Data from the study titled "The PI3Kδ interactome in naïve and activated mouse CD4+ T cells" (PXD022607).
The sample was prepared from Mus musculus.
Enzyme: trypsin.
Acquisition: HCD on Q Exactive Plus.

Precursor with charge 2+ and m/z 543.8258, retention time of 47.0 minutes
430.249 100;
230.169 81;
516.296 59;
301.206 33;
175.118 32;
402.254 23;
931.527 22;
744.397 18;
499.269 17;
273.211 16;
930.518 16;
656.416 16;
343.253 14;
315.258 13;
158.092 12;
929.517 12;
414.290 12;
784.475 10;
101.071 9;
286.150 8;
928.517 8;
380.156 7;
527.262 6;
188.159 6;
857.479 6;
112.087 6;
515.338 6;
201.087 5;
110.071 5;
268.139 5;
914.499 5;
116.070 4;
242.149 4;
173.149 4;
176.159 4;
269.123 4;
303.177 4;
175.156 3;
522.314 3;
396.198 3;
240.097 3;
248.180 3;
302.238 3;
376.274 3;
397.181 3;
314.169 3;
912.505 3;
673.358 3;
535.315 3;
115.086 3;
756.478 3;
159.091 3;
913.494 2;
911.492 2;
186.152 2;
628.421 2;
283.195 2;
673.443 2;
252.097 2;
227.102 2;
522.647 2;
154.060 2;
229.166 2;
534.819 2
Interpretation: [+229.1629]-IAELQQR
Estimated probability: 0.95
Formula: C44[13C]4H84N13[15N]O14
Calculated mass: 1085.6396 Da
Precursor mass error: -2.3 ppm
Share of listed intensity explained: 38%
Bonds covered: 5 of 6
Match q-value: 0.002
From protein: Nuclear mitotic apparatus protein 1 (Numa1, E9Q7G0)
Position in protein: 1902-1908
Organism: Mus musculus
Stretches of unproven order: E3-L4
Explained peaks:
y1: 175.118
y2: 303.177
y5: 673.358
y6: 744.397
b1: 343.253
b2: 414.290
b4: 656.416
b5: 784.475
y1-NH3: 158.092
y2-NH3: 286.150
a1: 315.258
a3: 515.338
a4: 628.421
a5: 756.478
precursor-H2O 2+: 534.819
precursor-NH3 2+: 535.315
internal AEL: 314.169
immonium Q: 101.071
immonium R-NH3: 112.087
cleaved tag: 230.169